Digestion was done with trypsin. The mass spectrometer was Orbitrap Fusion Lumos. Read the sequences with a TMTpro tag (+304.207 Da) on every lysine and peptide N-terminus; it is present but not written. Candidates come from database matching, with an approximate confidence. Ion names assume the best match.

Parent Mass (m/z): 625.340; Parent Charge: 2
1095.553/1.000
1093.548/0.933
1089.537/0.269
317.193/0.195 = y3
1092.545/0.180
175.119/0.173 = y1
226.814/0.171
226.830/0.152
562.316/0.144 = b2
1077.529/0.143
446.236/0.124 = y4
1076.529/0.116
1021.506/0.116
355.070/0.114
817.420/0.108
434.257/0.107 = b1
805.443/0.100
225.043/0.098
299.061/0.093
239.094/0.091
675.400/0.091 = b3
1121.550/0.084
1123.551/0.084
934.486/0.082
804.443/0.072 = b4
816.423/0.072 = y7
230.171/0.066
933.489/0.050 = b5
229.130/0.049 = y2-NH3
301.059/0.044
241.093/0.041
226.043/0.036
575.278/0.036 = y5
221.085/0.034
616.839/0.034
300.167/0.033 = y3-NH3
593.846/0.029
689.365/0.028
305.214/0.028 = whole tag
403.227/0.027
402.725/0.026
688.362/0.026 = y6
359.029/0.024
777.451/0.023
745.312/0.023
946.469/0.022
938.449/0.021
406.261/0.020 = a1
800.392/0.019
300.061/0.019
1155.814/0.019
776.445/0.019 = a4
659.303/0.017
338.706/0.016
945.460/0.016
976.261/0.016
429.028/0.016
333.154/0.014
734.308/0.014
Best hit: EQIEEAAR (99%)
Modifications: only the fixed ones
Theoretical neutral mass: 1248.6635 Da
Share of listed intensity explained: 21%
Neutral mass: 1248.665 Da
Residues whose order the peaks leave open: none